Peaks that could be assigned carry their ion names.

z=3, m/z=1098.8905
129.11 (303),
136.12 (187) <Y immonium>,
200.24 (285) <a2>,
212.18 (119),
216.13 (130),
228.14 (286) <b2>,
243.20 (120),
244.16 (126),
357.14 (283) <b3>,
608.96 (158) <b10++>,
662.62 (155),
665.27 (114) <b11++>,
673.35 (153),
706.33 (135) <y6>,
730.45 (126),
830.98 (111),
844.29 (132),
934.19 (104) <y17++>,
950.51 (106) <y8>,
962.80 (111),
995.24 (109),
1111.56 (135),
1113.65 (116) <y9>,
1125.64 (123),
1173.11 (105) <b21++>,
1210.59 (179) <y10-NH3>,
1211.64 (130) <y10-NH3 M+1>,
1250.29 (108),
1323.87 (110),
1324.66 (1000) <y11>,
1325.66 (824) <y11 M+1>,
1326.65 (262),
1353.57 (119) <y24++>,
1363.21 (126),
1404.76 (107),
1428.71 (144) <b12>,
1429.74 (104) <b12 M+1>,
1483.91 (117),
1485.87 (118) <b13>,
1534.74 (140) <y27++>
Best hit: NIEMTQEDVRLVGLSATLPNYEDVATFLR - 90%
PTMs: none | Theoretical neutral mass: 3293.6602 Da | Intensity explained: 62% | Cleavages seen: 11 of 28 | Source protein: U5 small nuclear ribonucleoprotein 200 kDa helicase (snrnp200.S, A0A1L8GS40) | Position in protein: 637-665

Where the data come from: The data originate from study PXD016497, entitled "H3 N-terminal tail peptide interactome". The sample originates from Xenopus laevis. The digest was prepared with trypsin. Instrument: Orbitrap Fusion (fragmentation by HCD). Fragment m/z values are accurate only to about 0.5.